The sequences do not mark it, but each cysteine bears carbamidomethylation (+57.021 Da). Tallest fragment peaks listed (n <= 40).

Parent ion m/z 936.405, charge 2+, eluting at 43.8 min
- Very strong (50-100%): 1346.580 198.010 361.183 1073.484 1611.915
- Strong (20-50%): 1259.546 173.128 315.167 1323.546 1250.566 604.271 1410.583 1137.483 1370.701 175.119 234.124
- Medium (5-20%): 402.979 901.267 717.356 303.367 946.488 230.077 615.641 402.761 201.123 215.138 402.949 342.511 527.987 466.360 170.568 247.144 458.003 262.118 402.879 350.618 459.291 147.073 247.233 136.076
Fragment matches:
175.119 → y1 +R
361.183 → y3 +GE
604.271 → y5 +QD
717.356 → y6 +I
1137.483 → y10
1323.546 → y12 +GE
1410.583 → y13 +S
201.123 → b2 +SL
315.167 → b3 +N
1073.484 → y10-CH4SO
1259.546 → y12-CH4SO
1346.580 → y13-CH4SO
173.128 → a2
Match: SLNFSGEGSEM(ox)IQDGER - high
Mods: oxidation on M11; Matched intensity: 54%; Bond coverage: 9 of 16; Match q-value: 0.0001; Protein match: Beta'-coat protein (A0A3Q0KCM5); Species: Schistosoma mansoni; Measured neutral mass: 1870.795 Da

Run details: The sample analysed here came from Schistosoma mansoni. The sample: material: esophageal fragment of adult worm; time: adult, 45 days after mouse infection. The protease here was trypsin. The experiment used Q Exactive HF as its mass spectrometer.